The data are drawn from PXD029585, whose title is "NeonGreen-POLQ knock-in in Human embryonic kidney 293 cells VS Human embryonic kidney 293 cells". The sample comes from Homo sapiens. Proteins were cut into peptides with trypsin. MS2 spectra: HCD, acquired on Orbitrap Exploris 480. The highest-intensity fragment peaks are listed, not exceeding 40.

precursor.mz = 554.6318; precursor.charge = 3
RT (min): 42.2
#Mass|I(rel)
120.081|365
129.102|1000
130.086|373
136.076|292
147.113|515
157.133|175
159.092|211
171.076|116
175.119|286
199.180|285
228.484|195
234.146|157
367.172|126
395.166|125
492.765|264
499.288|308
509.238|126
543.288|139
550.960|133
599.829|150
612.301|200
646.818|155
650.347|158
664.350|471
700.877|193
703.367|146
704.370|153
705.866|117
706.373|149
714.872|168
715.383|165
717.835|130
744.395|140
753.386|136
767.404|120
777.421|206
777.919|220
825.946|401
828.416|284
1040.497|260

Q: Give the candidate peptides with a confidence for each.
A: RGDALSRLDTLETSK [confident, 99%]

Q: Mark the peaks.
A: 129.102 (y1-18), 130.086 (y1-17), 147.113 (y1), 159.092 (y3-18^2), 234.146 (y2), 492.765 (b9^2), 543.288 (b10^2), 599.829 (b11^2), 664.350 (b12^2), 705.866 (b13-18^2), 706.373 (b13-18^2 M+1), 714.872 (b13^2), 744.395 (y14-18^2), 753.386 (y14^2)

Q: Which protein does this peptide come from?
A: E3 ubiquitin-protein ligase TRIM13 (TRIM13, O60858), residues 154 to 168.

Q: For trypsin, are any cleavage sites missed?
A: 2: after R1 and R7.

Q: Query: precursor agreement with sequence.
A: Theory gives m/z 554.6321; the error is then -0.5 ppm.

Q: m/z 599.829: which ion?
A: It is b11^2 at m/z 599.829: the first 11 residues (RGDALSRLDTL), charge 2+.